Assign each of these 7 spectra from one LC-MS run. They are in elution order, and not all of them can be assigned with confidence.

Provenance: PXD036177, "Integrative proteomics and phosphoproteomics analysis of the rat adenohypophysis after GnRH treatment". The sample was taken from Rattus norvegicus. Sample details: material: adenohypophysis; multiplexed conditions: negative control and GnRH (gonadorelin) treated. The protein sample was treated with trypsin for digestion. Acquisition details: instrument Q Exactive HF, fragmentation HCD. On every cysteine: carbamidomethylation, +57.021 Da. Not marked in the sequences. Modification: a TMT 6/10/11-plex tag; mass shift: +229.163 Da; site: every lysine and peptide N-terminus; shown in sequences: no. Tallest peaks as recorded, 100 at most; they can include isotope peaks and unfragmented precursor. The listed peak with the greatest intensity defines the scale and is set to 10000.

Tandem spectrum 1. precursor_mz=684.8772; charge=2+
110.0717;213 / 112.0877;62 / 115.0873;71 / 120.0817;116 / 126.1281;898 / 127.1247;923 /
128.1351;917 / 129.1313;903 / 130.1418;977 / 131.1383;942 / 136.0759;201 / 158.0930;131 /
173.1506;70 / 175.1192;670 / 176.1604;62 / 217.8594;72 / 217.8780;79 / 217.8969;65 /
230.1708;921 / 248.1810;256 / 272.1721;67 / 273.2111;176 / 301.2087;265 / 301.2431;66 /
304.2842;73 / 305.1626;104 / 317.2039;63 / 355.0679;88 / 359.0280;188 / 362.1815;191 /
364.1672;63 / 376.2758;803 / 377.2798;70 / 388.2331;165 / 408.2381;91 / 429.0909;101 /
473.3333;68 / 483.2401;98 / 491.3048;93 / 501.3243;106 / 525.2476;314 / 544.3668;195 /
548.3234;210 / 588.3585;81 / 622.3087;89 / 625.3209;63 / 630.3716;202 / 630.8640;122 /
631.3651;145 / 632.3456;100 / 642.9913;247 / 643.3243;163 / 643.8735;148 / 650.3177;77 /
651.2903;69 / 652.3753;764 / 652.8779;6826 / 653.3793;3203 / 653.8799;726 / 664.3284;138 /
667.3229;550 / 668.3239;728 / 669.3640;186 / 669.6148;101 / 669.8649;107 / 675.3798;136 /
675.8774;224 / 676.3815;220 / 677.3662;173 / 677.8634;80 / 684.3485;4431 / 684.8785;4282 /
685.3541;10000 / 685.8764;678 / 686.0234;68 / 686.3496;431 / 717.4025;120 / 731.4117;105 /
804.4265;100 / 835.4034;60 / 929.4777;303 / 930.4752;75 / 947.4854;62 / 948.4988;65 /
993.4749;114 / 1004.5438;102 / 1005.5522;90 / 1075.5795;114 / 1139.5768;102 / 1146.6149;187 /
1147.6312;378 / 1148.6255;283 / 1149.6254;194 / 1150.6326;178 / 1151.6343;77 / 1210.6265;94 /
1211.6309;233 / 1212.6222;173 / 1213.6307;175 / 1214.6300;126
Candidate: ASLETM[Oxidation]DK
Match confidence: 90%
Formula: C52[13C]8H103N11[15N]2O20S
Protein: Fatty-acid amide hydrolase 1 (Faah, P97612)
Organism: Rattus norvegicus
Marked peaks: 652.8779 -> prec-CH4SO 2+; 684.8785 -> prec 2+; 653.3793 -> prec-CH4SO 2+ 13C; 130.1418 -> tag reporter; 131.1383 -> tag reporter; 127.1247 -> tag reporter; 230.1708 -> whole tag; 128.1351 -> tag reporter; 129.1313 -> tag reporter; 126.1281 -> tag reporter; 376.2758 -> y1; 653.8799 -> prec-CH4SO 2+ 13C2; 929.4777 -> b7-CH4SO; 301.2087 -> b1; 675.8774 -> prec-H2O 2+; 676.3815 -> prec-H2O 2+ 13C; 630.3716 -> b4; 273.2111 -> a1; 388.2331 -> b2; 993.4749 -> b7; 501.3243 -> b3; 731.4117 -> b5; 1004.5438 -> y7-CH4SO; 804.4265 -> y5-CH4SO; 491.3048 -> y2; 1005.5522 -> y7-CH4SO 13C; 930.4752 -> b7-CH4SO 13C; 377.2798 -> y1 13C; 473.3333 -> a3

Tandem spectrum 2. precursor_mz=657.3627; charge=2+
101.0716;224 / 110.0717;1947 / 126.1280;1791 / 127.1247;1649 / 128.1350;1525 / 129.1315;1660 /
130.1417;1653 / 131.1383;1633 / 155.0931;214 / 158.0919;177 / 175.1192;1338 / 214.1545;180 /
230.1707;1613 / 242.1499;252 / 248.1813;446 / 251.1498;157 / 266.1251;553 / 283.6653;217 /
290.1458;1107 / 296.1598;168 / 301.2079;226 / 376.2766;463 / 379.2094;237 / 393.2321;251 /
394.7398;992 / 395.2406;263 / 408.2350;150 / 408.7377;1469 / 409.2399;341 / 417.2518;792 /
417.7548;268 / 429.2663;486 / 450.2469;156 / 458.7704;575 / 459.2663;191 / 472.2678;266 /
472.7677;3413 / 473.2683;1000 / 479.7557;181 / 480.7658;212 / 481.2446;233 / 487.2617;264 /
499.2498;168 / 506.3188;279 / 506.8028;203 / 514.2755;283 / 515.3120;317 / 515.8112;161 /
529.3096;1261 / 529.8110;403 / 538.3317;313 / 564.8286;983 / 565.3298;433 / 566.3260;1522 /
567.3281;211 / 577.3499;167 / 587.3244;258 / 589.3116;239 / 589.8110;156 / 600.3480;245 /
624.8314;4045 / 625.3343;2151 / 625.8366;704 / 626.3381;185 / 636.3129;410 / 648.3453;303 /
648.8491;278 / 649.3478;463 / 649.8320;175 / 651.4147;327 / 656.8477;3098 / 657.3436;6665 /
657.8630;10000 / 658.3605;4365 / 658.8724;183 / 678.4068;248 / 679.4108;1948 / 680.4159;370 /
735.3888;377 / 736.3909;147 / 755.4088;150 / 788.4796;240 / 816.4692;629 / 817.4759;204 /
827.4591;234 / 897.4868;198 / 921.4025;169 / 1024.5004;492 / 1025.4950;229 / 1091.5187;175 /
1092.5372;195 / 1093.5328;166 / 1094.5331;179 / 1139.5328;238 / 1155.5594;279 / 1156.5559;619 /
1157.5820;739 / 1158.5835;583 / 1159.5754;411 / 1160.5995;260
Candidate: LAHFEPSQR
Match confidence: 55%
Marked peaks: 110.0717 -> Imm-H; 126.1280 -> tag reporter; 129.1315 -> tag reporter; 130.1417 -> tag reporter; 127.1247 -> tag reporter; 131.1383 -> tag reporter; 230.1707 -> whole tag; 128.1350 -> tag reporter; 175.1192 -> y1; 648.3453 -> prec-H2O 2+; 648.8491 -> prec-H2O 2+ 13C; 487.2617 -> y4; 827.4591 -> b5; 101.0716 -> Imm-Q; 158.0919 -> y1-NH3

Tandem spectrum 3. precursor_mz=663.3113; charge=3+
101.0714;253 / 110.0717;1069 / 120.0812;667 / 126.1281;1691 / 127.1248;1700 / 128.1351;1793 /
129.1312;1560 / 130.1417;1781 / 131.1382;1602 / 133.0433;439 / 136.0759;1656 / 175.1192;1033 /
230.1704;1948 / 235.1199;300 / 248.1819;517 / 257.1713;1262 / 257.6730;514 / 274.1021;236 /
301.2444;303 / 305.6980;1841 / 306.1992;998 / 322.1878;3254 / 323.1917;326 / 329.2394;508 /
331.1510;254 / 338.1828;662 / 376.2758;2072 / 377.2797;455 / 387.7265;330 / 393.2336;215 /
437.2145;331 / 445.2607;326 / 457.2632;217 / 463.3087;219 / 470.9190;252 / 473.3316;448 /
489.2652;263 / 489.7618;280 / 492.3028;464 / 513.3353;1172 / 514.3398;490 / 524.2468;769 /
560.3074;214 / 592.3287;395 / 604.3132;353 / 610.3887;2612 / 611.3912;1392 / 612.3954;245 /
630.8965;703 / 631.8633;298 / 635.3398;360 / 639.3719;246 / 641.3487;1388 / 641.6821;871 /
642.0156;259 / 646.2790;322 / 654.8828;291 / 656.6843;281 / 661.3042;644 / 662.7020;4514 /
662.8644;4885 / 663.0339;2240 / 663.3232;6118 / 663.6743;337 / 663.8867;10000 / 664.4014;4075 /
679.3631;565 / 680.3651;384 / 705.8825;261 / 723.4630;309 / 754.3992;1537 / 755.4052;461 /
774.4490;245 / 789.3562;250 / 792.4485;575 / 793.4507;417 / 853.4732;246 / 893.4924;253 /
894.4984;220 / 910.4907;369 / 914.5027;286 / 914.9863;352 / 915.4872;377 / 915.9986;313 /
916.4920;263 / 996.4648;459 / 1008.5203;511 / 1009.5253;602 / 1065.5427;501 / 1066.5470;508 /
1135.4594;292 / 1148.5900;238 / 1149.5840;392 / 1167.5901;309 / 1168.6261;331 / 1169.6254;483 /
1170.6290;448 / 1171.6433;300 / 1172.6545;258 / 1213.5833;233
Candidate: YVFDVGCEQHGEYR
Match confidence: 99%
Formula: C85[13C]4H127N22[15N]O27S
Protein: Radial spoke head 1 homolog (Rsph1, A0A9K3Y812)
Organism: Rattus norvegicus
Marked peaks: 230.1704 -> whole tag; 128.1351 -> tag reporter; 130.1417 -> tag reporter; 127.1248 -> tag reporter; 126.1281 -> tag reporter; 136.0759 -> Imm-Y; 131.1382 -> tag reporter; 129.1312 -> tag reporter; 754.3992 -> b4; 110.0717 -> Imm-H; 175.1192 -> y1; 524.2468 -> y4; 120.0812 -> Imm-F; 338.1828 -> y2; 661.3042 -> y5; 492.3028 -> b2; 755.4052 -> b4 13C; 133.0433 -> Imm-C(cam); 910.4907 -> b6; 1135.4594 -> y9; 101.0714 -> Imm-Q; 853.4732 -> b5; 639.3719 -> b3; 393.2336 -> b1

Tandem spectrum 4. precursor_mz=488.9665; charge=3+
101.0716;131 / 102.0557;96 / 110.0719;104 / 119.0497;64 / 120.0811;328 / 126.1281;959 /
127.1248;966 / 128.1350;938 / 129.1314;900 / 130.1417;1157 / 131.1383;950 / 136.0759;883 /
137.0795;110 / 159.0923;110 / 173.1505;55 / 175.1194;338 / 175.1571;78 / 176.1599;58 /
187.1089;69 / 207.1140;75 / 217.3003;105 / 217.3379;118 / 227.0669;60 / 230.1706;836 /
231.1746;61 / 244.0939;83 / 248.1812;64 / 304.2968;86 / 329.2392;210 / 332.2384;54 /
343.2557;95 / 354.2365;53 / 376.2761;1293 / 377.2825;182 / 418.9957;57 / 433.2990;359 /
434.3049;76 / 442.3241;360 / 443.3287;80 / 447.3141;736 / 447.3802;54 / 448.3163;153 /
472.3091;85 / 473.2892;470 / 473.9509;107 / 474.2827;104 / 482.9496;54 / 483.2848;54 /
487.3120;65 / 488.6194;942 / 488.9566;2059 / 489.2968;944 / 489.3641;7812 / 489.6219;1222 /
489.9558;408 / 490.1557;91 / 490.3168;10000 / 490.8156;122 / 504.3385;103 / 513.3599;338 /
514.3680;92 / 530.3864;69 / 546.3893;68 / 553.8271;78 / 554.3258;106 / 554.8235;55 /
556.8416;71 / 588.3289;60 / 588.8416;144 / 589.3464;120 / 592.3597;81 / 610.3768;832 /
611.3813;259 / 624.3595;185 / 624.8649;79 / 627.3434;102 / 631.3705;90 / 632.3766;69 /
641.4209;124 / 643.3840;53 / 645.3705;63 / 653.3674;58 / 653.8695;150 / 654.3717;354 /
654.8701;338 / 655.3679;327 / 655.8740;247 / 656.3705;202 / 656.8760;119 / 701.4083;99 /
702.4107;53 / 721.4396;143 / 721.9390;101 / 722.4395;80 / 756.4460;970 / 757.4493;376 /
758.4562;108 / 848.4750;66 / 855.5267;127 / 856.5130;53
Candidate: VLAQDVYAK
Match confidence: 99%
Formula: C62[13C]8H115N13[15N]2O18
Protein: Gephyrin (Gphn, Q03555)
Organism: Rattus norvegicus
Marked peaks: 376.2761 -> y1; 130.1417 -> tag reporter; 756.4460 -> b5; 127.1248 -> tag reporter; 126.1281 -> tag reporter; 131.1383 -> tag reporter; 128.1350 -> tag reporter; 129.1314 -> tag reporter; 136.0759 -> Imm-Y; 230.1706 -> whole tag; 610.3768 -> y3; 447.3141 -> y2; 757.4493 -> b5 13C; 442.3241 -> b2; 513.3599 -> b3; 611.3813 -> y3 13C; 329.2392 -> b1; 377.2825 -> y1 13C; 448.3163 -> y2 13C; 101.0716 -> Imm-Q; 641.4209 -> b4; 137.0795 -> Imm-Y 13C; 758.4562 -> b5 13C2; 514.3680 -> b3 13C; 244.0939 -> int(QD); 443.3287 -> b2 13C; 231.1746 -> whole tag 13C

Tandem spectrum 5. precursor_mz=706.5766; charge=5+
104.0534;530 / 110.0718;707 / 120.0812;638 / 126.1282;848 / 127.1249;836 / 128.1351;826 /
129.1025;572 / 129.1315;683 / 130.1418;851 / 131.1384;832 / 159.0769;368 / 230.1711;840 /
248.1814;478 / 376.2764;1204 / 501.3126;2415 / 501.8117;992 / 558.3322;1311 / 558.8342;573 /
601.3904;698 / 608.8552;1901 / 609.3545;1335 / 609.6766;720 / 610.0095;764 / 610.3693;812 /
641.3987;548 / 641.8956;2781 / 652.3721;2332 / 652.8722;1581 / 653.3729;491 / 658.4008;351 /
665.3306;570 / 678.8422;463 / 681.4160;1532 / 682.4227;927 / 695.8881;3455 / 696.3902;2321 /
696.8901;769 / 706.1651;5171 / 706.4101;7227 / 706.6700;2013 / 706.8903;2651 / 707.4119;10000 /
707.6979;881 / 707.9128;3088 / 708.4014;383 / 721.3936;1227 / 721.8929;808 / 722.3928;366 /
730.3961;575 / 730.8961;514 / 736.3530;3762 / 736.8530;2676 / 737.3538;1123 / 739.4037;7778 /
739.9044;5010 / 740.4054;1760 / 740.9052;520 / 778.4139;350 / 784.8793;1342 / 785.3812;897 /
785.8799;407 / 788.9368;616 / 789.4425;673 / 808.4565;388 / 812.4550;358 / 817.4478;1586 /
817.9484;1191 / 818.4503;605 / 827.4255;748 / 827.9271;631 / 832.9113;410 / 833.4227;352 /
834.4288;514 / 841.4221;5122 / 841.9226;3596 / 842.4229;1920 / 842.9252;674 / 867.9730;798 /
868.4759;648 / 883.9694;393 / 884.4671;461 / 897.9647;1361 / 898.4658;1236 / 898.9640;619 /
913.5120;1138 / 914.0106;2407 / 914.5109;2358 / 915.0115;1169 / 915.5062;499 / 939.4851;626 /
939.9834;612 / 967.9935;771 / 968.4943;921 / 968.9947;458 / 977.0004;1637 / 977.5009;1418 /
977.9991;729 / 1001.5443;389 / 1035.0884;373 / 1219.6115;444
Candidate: QFCLQNAQHDPLLTGVSSSTNPFRPQK
Match confidence: 99%
Formula: C149[13C]8H248N42[15N]2O46S
Protein: Guanine nucleotide-binding protein G(I)/G(S)/G(O) subunit gamma-5 (Gng5, P63219)
Organism: Rattus norvegicus
Marked peaks: 739.4037 -> y11 2+; 841.4221 -> b12 2+; 739.9044 -> y11 2+ 13C; 736.3530 -> b10 2+; 841.9226 -> b12 2+ 13C; 695.8881 -> y10 2+; 736.8530 -> b10 2+ 13C; 501.3126 -> y6 2+; 652.3721 -> y9 2+; 696.3902 -> y10 2+ 13C; 842.4229 -> b12 2+ 13C2; 608.8552 -> y8 2+; 740.4054 -> y11 2+ 13C2; 977.0004 -> b15 2+; 817.4478 -> y13 2+; 652.8722 -> y9 2+ 13C; 977.5009 -> b15 2+ 13C; 897.9647 -> b13 2+; 784.8793 -> b11 2+; 609.3545 -> y8 2+ 13C; 558.3322 -> y7 2+; 898.4658 -> b13 2+ 13C; 376.2764 -> y1; 817.9484 -> y13 2+ 13C; 737.3538 -> b10 2+ 13C2; 501.8117 -> y6 2+ 13C; 968.4943 -> b15-H2O 2+ 13C; 785.3812 -> b11 2+ 13C; 130.1418 -> tag reporter; 126.1282 -> tag reporter; 230.1711 -> whole tag; 127.1249 -> tag reporter; 131.1384 -> tag reporter; 128.1351 -> tag reporter; 867.9730 -> y14 2+; 967.9935 -> b15-H2O 2+; 696.8901 -> y10 2+ 13C2; 977.9991 -> b15 2+ 13C2; 110.0718 -> Imm-H; 601.3904 -> y3; 129.1315 -> tag reporter; 842.9252 -> b12 2+ 13C3; 789.4425 -> y12 2+ 13C; 868.4759 -> y14 2+ 13C; 120.0812 -> Imm-F; 939.4851 -> b14-H2O 2+; 898.9640 -> b13 2+ 13C2; 788.9368 -> y12 2+; 939.9834 -> b14-H2O 2+ 13C; 818.4503 -> y13 2+ 13C2; 730.3961 -> y11-H2O 2+; 558.8342 -> y7 2+ 13C; 665.3306 -> b3; 740.9052 -> y11 2+ 13C3; 730.8961 -> y11-H2O 2+ 13C; 653.3729 -> y9 2+ 13C2; 678.8422 -> b9 2+; 968.9947 -> b15-H2O 2+ 13C2; 1219.6115 -> b8; 832.9113 -> b12-NH3 2+; 785.8799 -> b11 2+ 13C2; 159.0769 -> int(TG); 778.4139 -> b4

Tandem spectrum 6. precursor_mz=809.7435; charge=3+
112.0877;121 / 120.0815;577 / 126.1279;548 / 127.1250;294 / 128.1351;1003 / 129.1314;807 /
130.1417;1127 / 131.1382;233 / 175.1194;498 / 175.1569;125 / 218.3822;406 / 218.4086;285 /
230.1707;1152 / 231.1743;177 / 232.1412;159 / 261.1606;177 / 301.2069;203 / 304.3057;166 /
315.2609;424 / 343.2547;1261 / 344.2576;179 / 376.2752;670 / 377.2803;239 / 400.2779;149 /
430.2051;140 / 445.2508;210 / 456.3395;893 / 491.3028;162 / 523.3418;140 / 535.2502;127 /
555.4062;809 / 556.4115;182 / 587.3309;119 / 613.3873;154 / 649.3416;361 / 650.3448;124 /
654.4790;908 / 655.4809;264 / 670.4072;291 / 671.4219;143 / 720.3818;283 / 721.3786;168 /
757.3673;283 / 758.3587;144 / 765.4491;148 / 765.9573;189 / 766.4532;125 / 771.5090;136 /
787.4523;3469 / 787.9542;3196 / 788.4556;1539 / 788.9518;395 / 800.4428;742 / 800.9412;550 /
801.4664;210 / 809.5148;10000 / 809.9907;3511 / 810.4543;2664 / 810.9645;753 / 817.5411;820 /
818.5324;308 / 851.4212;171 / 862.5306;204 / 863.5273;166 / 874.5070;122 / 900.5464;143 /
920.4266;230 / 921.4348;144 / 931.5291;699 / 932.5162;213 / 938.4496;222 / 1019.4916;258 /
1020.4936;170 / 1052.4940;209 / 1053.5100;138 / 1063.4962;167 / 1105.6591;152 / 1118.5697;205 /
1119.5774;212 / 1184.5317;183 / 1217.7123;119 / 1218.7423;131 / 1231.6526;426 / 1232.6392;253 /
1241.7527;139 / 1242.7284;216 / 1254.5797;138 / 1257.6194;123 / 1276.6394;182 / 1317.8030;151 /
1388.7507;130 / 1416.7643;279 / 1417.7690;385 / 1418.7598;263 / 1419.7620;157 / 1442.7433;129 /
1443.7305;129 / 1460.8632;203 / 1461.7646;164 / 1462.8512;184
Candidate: IGGGVGFGGLEAMNSMAGFGGVGR
Match confidence: 99%
Formula: C102[13C]4H168N29[15N]O31S2
Marked peaks: 343.2547 -> b1; 230.1707 -> whole tag; 130.1417 -> tag reporter; 128.1351 -> tag reporter; 129.1314 -> tag reporter; 931.5291 -> b9; 120.0815 -> Imm-F; 126.1279 -> tag reporter; 175.1194 -> y1; 315.2609 -> a1; 649.3416 -> y7; 127.1250 -> tag reporter; 670.4072 -> b6; 720.3818 -> y8; 131.1382 -> tag reporter; 920.4266 -> y10-H2O; 938.4496 -> y10; 445.2508 -> y5; 1052.4940 -> y11; 344.2576 -> b1 13C; 231.1743 -> whole tag 13C; 851.4212 -> y9; 721.3786 -> y8 13C; 232.1412 -> y2; 613.3873 -> b5; 400.2779 -> b2; 921.4348 -> y10-H2O 13C; 1254.5797 -> y13; 650.3448 -> y7 13C; 874.5070 -> b8; 112.0877 -> Imm-R-NH3

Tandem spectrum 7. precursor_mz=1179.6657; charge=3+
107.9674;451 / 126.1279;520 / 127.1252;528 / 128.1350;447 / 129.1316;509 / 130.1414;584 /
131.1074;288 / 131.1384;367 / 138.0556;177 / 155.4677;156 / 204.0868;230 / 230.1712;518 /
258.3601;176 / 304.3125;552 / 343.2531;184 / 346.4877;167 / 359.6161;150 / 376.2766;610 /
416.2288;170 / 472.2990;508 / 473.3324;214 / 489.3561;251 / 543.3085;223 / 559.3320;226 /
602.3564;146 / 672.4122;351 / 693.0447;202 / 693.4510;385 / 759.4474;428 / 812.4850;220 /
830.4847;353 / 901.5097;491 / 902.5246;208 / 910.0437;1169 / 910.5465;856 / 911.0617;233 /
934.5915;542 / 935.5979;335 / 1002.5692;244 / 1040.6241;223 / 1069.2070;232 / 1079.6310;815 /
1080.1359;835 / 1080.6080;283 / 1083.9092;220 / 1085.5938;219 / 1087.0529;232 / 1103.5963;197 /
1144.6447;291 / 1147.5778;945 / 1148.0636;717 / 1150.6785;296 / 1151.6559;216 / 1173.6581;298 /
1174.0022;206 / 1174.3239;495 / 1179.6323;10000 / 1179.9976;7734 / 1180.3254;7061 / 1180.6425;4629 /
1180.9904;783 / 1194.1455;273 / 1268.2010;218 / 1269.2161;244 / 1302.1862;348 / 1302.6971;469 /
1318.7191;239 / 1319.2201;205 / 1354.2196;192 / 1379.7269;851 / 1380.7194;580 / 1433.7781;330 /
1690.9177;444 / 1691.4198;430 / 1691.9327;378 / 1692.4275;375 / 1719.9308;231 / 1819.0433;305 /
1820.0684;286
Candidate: LESLSAATTFEPLEPVKDTDIQGFLK
Match confidence: 99%
Formula: C153[13C]12H265N32[15N]3O49
Protein: Nuclear pore complex protein Nup93 (Nup93, Q66HC5)
Organism: Rattus norvegicus
Marked peaks: 910.0437 -> y12 2+; 910.5465 -> y12 2+ 13C; 1379.7269 -> b11; 1080.1359 -> y15 2+ 13C; 1079.6310 -> y15 2+; 376.2766 -> y1; 130.1414 -> tag reporter; 1380.7194 -> b11 13C; 934.5915 -> y6; 127.1252 -> tag reporter; 126.1279 -> tag reporter; 230.1712 -> whole tag; 129.1316 -> tag reporter; 472.2990 -> b2; 901.5097 -> b7; 1302.6971 -> b20 2+ 13C; 128.1350 -> tag reporter; 759.4474 -> b5; 693.4510 -> y4; 131.1384 -> tag reporter; 830.4847 -> b6; 672.4122 -> b4; 1302.1862 -> b20 2+; 935.5979 -> y6 13C; 1819.0433 -> y12; 1173.6581 -> prec-H2O 3+; 1150.6785 -> y8; 1194.1455 -> b18 2+; 489.3561 -> y2; 1002.5692 -> b8; 1318.7191 -> y19 2+; 559.3320 -> b3; 812.4850 -> b6-H2O; 1085.5938 -> b9-H2O; 1268.2010 -> y18 2+; 1174.0022 -> prec-H2O 3+ 13C; 1319.2201 -> y19 2+ 13C; 1103.5963 -> b9; 343.2531 -> b1